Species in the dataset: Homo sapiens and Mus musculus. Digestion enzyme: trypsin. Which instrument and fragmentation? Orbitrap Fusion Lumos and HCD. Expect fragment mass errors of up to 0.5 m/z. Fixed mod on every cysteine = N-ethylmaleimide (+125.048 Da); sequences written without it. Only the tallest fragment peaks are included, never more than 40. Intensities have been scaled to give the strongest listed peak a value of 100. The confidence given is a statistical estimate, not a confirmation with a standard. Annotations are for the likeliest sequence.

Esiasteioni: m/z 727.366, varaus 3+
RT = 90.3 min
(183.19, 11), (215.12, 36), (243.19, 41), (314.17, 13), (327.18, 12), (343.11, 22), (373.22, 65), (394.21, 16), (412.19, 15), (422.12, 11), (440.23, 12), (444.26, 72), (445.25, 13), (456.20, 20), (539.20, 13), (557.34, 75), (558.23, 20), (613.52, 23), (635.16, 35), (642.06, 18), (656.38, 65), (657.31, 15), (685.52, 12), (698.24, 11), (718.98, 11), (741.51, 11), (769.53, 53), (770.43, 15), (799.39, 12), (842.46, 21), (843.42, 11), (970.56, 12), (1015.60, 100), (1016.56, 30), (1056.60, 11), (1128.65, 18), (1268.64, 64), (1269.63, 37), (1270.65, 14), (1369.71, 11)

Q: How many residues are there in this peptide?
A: 18 amino acid residues.

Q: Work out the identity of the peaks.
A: y11 = 1268.64 | b2 = 243.19 | y11 isotope = 1269.63 | a2 = 215.12 | y11^2+ = 635.16 | b10^2+ = 613.52 | y7 = 842.46 | y4 = 539.20 | y14^2+ = 799.39 | y12^2+ = 685.52 | y6 = 741.51 | y9 = 1056.60 | y12 = 1369.71 | b5 = 698.24 | y7 isotope = 843.42 | y7^2+ = 422.12

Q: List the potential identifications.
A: LEICNLTPDTLTSDTYKK
Posterior probability: 99%